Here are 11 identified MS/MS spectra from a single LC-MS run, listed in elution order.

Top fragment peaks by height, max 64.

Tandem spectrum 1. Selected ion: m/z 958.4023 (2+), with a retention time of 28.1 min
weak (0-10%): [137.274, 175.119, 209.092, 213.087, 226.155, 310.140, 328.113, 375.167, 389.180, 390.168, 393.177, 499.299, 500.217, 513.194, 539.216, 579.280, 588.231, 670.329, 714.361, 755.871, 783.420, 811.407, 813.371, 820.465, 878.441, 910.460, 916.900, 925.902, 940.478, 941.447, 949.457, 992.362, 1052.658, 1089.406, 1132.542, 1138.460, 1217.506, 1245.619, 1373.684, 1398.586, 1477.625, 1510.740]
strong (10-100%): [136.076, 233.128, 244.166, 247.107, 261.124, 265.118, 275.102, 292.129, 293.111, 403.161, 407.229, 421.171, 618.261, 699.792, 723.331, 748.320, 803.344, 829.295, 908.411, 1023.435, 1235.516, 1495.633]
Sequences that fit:
- EYQPYPDDGQGSGDYPK (near certain)
Identified fragments:
y2: 244.166
y3: 407.229
y5: 579.280
y7: 723.331
y9: 908.411
y10: 1023.435
y11: 1138.460
y12: 1235.516
y12^2: 618.261
y13: 1398.586
y13^2: 699.792
y14: 1495.633
y14^2: 748.320
b2: 293.111
b3: 421.171
y2-18: 226.155
y12-18: 1217.506
y14-18: 1477.625
y15-18^2: 803.344
b2-18: 275.102
b3-18: 403.161
b4-18: 500.217
a2: 265.118
a3: 393.177
internal PD: 213.087
internal PY-28: 233.128
internal PY: 261.124
internal YQ: 292.129
internal PDD: 328.113
internal YQP: 389.180
internal PDDGQ: 513.194
internal PYPDD: 588.231
imm(Y): 136.076

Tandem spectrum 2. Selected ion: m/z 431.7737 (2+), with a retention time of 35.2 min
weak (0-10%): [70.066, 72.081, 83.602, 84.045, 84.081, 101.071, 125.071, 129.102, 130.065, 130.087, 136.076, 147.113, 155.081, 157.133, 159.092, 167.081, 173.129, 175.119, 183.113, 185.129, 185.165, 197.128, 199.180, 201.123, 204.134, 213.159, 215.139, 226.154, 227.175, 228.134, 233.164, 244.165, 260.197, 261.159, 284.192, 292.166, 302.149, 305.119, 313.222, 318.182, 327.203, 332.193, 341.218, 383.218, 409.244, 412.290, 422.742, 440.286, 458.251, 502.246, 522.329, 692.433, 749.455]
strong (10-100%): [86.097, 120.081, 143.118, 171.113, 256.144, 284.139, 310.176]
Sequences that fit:
- LGGILVYK (near certain)
Identified fragments:
y1: 147.113
y2: 310.176
y3: 409.244
y4: 522.329
y6: 692.433
y7: 749.455
b2: 171.113
b3: 228.134
b4: 341.218
y1-18: 129.102
y1-17: 130.087
y2-18: 292.166
a2: 143.118
a4: 313.222
internal LV-28: 185.165
internal IL-28: 199.180
internal LV: 213.159
internal IL: 227.175
imm(V): 72.081
imm(K-17): 84.081
imm(L/I): 86.097
imm(Y): 136.076

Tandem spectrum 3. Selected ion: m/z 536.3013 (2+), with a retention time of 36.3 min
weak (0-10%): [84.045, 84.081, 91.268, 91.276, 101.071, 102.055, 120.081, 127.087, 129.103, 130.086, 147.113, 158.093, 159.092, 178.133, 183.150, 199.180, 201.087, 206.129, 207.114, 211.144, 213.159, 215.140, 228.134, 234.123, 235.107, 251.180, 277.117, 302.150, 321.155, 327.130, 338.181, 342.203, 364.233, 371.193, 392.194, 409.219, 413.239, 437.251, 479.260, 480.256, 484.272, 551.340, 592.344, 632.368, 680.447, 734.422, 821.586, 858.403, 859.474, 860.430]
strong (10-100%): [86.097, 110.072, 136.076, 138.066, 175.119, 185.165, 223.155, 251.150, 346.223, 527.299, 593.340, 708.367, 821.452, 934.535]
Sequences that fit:
- HLLDLAAYR (near certain)
Identified fragments:
y1: 175.119
y2: 338.181
y3: 409.219
y4: 480.256
y5: 593.340
y6: 708.367
y7: 821.452
y8: 934.535
b2: 251.150
b3: 364.233
b4: 479.260
b5: 592.344
b7: 734.422
y1-17: 158.093
y2-17: 321.155
y3-17: 392.194
b3-18: 346.223
a2: 223.155
p-18^2: 527.299
internal AY-28: 207.114
internal AY: 235.107
internal LLD: 342.203
internal DLAA: 371.193
internal LDLA: 413.239
imm(L/I): 86.097
imm(H): 110.072
imm(Y): 136.076

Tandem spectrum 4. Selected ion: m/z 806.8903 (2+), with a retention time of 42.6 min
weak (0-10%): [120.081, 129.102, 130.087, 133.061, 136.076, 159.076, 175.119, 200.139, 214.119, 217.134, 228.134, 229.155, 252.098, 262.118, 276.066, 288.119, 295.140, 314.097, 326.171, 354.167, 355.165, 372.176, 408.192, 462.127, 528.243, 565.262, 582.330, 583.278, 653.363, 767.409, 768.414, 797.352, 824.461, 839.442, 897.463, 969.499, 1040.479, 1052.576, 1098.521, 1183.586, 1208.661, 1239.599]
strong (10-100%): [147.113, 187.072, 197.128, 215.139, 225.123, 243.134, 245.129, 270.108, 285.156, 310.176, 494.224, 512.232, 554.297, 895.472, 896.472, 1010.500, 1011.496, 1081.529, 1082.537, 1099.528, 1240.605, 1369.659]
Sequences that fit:
- DC[Carbamidomethyl]EGVDILEHVQAK (very likely)
Identified fragments:
y1: 147.113
y5: 582.330
y7: 824.461
y9: 1052.576
y11: 1208.661
b2: 276.066
b4: 462.127
y1-18: 129.102
y1-17: 130.087
y2-18: 200.139
Probable co-eluting peptide: ELEGTADGANVPFYK [z=2] - b2 243.134, y2 310.176, b3 372.176, y4 554.297, y5 653.363, y6 767.409, y8 895.472, y10 1081.529, y12 1239.599

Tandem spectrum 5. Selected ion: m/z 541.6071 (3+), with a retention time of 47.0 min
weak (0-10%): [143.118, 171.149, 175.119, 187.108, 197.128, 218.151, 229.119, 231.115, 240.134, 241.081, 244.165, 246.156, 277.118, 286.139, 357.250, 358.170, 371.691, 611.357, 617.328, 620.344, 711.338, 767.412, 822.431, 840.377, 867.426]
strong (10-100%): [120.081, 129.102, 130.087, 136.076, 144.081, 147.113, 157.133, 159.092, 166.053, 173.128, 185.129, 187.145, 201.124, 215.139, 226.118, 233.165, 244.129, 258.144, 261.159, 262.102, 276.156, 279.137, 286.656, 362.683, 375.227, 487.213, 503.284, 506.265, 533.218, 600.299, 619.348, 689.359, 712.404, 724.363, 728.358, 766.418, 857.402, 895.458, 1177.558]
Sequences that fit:
- GGDKELQEFLMVEK (near certain)
Identified fragments:
y1: 147.113
y2: 276.156
y3: 375.227
y4: 506.265
y5: 619.348
y6: 766.418
y7: 895.458
b4: 358.170
b5: 487.213
b6: 600.299
b7: 728.358
b8: 857.402
y1-18: 129.102
y1-17: 130.087
y2-18: 258.144
b7-17: 711.338
b8-17: 840.377
imm(F): 120.081

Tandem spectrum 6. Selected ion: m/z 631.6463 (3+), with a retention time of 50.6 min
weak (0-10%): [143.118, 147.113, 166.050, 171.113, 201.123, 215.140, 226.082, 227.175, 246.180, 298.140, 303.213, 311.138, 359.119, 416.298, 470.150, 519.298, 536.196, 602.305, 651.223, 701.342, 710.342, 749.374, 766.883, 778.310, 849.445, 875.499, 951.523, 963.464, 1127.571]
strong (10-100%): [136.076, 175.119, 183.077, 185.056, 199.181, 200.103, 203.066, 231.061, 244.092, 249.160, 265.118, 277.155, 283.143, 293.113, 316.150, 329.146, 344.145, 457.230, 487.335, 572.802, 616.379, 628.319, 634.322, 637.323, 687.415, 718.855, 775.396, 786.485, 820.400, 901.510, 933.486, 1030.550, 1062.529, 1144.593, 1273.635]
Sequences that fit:
- DDILYENEDVAEALKR (near certain)
Identified fragments:
y1: 175.119
y2: 303.213
y3: 416.298
y4: 487.335
y5: 616.379
y6: 687.415
y7: 786.485
y8: 901.510
y9: 1030.550
y10: 1144.593
y10^2: 572.802
y11: 1273.635
y11^2: 637.323
y12^2: 718.855
y13^2: 775.396
b2: 231.061
b3: 344.145
b4: 457.230
y10-17: 1127.571
y11-18^2: 628.319
y12-17^2: 710.342
y13-17^2: 766.883
a2: 203.066
a3: 316.150
internal VA-28: 143.118
internal VA: 171.113
internal IL-28: 199.181
internal EN-18: 226.082
internal IL: 227.175
internal EN: 244.092
internal LY-28: 249.160
internal YE-28: 265.118
internal LY: 277.155
internal YE: 293.113
internal NED: 359.119
internal YENE: 536.196
imm(Y): 136.076
Probable co-eluting peptide: AQELWDC[Carbamidomethyl]IVK [z=2] - y1 147.113, b2 200.103, y2 246.180, b3 329.146, y4 519.298, y5 634.322, y6 820.400, y7 933.486, y8 1062.529

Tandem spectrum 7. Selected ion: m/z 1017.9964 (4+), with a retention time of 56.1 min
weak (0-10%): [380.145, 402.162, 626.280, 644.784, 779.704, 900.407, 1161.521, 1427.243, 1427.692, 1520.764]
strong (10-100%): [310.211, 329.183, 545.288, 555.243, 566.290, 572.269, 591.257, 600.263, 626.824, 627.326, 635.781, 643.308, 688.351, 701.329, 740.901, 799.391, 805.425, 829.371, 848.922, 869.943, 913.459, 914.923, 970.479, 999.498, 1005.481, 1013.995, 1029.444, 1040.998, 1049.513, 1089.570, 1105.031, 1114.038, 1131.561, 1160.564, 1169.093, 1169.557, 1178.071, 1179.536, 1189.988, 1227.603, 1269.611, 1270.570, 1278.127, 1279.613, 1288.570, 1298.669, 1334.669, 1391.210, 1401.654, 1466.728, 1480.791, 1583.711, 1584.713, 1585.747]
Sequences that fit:
- AVASNEAGEAETSALLTVQEASNSEEPEERPQFLHSIK (near certain)
Identified fragments:
y12: 1480.791
y12^2: 740.901
y13^2: 805.425
y14^2: 869.943
y15^2: 913.459
y16^2: 970.479
y17^2: 1013.995
y18^2: 1049.513
y19^2: 1114.038
y20^2: 1178.071
y21^2: 1227.603
y22^2: 1278.127
y23^2: 1334.669
y24^2: 1391.210
y27^2: 1520.764
b4: 329.183
b6: 572.269
b7: 643.308
b9: 829.371
b10: 900.407
b11: 1029.444
b14: 1288.570
b15: 1401.654
y17-17^2: 1005.481
y18-17^2: 1040.998
y19-18^2: 1105.031
y20-17^2: 1169.557
y22-17^2: 1269.611
b6-17: 555.243
b7-17: 626.280
internal ASNE: 402.162

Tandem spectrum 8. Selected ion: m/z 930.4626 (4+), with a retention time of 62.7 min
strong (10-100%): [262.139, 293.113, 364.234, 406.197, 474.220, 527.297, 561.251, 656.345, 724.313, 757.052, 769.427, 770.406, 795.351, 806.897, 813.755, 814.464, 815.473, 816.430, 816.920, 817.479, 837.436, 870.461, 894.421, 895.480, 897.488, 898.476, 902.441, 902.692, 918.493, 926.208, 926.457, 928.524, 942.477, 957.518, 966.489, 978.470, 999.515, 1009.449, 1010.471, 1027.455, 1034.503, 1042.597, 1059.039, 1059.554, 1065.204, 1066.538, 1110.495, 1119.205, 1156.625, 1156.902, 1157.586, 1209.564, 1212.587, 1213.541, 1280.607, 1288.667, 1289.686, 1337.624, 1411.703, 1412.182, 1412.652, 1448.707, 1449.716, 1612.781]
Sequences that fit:
- LHIYELQGNDLNQIHELTHLGAVTDVAYSPDDK (near certain)
Identified fragments:
y2: 262.139
y4: 474.220
y5: 561.251
y6: 724.313
y7: 795.351
y8: 894.421
y9: 1009.449
y10: 1110.495
y11: 1209.564
y12: 1280.607
y13: 1337.624
y19^2: 1034.503
y26^2: 1411.703
y30^3: 1119.205
y31^3: 1156.902
b3: 364.234
b4: 527.297
b5: 656.345
b6: 769.427
b7: 897.488
b18^2: 1066.538
b19^3: 757.052
b21^3: 813.755
b22^3: 837.436
b23^3: 870.461
b25^3: 942.477
p-17^4: 926.208
internal YE: 293.113
internal IYE: 406.197
p-17^4+i: 926.457

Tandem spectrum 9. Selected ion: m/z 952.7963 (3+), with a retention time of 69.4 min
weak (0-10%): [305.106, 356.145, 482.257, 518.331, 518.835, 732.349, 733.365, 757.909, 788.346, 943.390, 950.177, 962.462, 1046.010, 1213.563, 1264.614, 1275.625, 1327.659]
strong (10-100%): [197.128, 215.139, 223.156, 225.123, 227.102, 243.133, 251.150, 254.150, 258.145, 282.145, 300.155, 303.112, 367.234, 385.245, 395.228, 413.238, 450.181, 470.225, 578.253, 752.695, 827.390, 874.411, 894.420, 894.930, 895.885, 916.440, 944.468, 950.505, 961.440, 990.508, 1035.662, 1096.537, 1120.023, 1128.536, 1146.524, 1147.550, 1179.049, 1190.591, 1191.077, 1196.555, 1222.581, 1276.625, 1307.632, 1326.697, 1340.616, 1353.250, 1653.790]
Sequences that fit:
- ELGLSTPEELGFDKPELHVESVFHM[Oxidation] (very likely)
- ELGLSTPEELGFDKPELHVESVFH[Oxidation]M (long shot)
Identified fragments for the first candidate:
y2: 303.112
y3: 450.181
y11: 1340.616
y15^2: 894.420
y19^2: 1128.536
y20^2: 1179.049
y21^2: 1222.581
y23^2: 1307.632
b2: 243.133
b3: 300.155
b4: 413.238
y9-18: 1096.537
y11-64: 1276.625
y19-17^2: 1120.023
y21-18^2: 1213.563
y23-64^2: 1275.625
b2-18: 225.123
b3-18: 282.145
b4-18: 395.228
b5-18: 482.257
a2: 215.139
a4: 385.245
internal LH-28: 223.156
internal PE: 227.102
internal LH: 251.150
internal GLS: 258.145
internal PEE: 356.145
internal DKPE: 470.225

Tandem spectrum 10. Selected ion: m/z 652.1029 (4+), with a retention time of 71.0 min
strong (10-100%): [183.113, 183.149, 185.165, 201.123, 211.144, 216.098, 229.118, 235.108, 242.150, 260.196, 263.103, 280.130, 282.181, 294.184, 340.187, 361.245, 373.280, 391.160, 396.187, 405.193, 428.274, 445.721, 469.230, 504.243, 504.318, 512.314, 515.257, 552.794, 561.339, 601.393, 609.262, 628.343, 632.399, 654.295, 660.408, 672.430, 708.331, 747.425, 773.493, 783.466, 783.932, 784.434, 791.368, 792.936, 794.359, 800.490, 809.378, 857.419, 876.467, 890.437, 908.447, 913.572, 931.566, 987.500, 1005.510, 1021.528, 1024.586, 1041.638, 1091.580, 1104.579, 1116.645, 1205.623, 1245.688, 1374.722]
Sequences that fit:
- GHVEADVTVIPLEEGQGTLVGPIFK (near certain)
Identified fragments:
y2: 294.184
y4: 504.318
y5: 561.339
y6: 660.408
y7: 773.493
y9: 931.566
y11: 1116.645
y12: 1245.688
y13: 1374.722
y15^2: 792.936
b6: 609.262
b7: 708.331
b8: 809.378
b8^2: 405.193
b9: 908.447
b10: 1021.528
y15-18^2: 783.932
b8-18: 791.368
b8-18^2: 396.187
b9-18: 890.437
b9-18^2: 445.721
b17-18^2: 857.419
internal VT-18: 183.113
internal IP-28: 183.149
internal VT: 201.123
internal IP: 211.144
internal VE: 229.118
internal PLE: 340.187
internal PLEE: 469.230
y15-18^2+i: 784.434

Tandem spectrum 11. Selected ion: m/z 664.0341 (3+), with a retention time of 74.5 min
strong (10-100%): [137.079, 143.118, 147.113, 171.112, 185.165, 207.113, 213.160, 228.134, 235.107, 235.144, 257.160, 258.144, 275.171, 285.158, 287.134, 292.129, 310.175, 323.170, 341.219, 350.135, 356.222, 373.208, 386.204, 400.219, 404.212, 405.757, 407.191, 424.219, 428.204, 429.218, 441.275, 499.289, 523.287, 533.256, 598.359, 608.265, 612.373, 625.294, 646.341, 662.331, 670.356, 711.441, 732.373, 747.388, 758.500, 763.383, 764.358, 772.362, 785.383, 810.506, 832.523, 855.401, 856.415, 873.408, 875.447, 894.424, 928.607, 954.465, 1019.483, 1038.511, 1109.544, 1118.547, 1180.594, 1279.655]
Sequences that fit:
- VLLTNAVVAAYQTIEEQK (near certain)
Identified fragments:
y1: 147.113
y2: 275.171
y3: 404.212
y4: 533.256
y5: 646.341
y6: 747.388
y7: 875.447
y8: 1038.511
y9: 1109.544
y10: 1180.594
y11: 1279.655
b2: 213.160
b6: 612.373
b7: 711.441
b8: 810.506
y2-18: 257.160
y2-17: 258.144
y3-18: 386.204
y7-18^2: 429.218
a2: 185.165
internal NAV: 285.158
internal TNA: 287.134
internal AVVA: 341.219
internal LTNA: 400.219

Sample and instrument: Organism: Psylliodes chrysocephalus. Sample details: material: whole body, adult females (pool of 4). Cleaved with trypsin. Mass spectrometer Q Exactive, fragmentation HCD.